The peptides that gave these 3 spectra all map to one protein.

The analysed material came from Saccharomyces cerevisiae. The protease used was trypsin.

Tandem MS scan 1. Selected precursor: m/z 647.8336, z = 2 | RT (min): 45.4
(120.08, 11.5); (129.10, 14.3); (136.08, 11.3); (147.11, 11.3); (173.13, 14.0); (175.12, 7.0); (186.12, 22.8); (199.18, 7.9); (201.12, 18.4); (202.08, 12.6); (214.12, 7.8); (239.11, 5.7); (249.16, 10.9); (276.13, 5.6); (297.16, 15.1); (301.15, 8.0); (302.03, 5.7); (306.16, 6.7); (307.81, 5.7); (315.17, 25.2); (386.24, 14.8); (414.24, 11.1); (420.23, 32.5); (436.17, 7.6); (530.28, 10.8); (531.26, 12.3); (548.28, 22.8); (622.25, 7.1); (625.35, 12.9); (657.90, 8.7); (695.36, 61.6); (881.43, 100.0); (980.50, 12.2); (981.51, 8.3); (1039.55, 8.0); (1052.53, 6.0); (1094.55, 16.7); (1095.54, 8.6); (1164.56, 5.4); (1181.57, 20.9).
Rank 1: LSNVWFQC[Carbamidomethyl]LK
Assignment confidence: 99%
What each peak is: Imm-F = 120.08, y1-H2O = 129.10, y1 = 147.11, a2 = 173.13, NV-CO internal = 186.12, b2 = 201.12, SN internal = 202.08, NV internal = 214.12, FQ internal = 276.13, b3-H2O = 297.16, SNV internal = 301.15, b3 = 315.17, a4 = 386.24, b4 = 414.24, y3 = 420.23, FQC[Carbamidomethyl] internal = 436.17, y4-H2O = 530.28, y4-NH3 = 531.26, y4 = 548.28, y5 = 695.36, y6 = 881.43, y7 = 980.50, y8 = 1094.55, y9 = 1181.57

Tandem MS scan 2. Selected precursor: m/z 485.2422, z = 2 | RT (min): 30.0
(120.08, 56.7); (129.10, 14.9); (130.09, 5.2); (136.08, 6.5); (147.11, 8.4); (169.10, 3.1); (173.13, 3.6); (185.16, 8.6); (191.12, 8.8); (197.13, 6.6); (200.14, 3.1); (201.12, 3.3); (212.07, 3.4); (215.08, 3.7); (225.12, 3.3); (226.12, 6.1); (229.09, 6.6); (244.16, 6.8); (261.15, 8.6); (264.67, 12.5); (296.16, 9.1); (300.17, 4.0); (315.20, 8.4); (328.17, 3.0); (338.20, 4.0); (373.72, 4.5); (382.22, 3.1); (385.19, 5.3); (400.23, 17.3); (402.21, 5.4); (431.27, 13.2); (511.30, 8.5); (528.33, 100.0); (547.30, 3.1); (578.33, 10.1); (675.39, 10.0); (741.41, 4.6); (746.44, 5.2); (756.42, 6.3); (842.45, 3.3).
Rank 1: NNYFGLNK
Assignment confidence: 99%
What each peak is: Imm-F = 120.08, y1-H2O = 129.10, y1-NH3 = 130.09, Imm-Y = 136.08, y1 = 147.11, b2-NH3 = 212.07, b2 = 229.09, y2 = 261.15, y4 = 431.27, y5 = 578.33

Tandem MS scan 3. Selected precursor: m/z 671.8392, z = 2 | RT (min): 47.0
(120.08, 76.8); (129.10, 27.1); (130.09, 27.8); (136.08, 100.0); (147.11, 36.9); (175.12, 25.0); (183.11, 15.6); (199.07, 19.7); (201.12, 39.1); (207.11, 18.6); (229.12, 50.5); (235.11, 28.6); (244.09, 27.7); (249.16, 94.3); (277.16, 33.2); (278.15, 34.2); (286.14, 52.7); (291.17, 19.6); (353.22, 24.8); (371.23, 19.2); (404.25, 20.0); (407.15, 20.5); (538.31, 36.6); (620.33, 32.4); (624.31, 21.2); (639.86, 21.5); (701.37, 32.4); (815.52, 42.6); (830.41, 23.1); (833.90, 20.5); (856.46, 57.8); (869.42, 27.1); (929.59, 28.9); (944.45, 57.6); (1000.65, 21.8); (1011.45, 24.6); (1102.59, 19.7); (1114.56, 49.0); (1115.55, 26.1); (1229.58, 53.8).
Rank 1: IDGLNEYFIMK
Assignment confidence: 99%
What each peak is: Imm-F = 120.08, y1-H2O = 129.10, y1-NH3 = 130.09, Imm-Y = 136.08, y1 = 147.11, a2 = 201.12, b2 = 229.12, NE internal = 244.09, y2 = 278.15, b3 = 286.14, y4 = 538.31, y5 = 701.37, y6 = 830.41, y7 = 944.45, y9 = 1114.56, y10 = 1229.58

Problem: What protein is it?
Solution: Exportin-T (LOS1, P33418).

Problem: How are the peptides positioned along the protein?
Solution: LSNVWFQCLK (205-214), NNYFGLNK (505-512), IDGLNEYFIMK (989-999).

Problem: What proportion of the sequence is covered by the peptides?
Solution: Covered residues: 29/1100 (3%).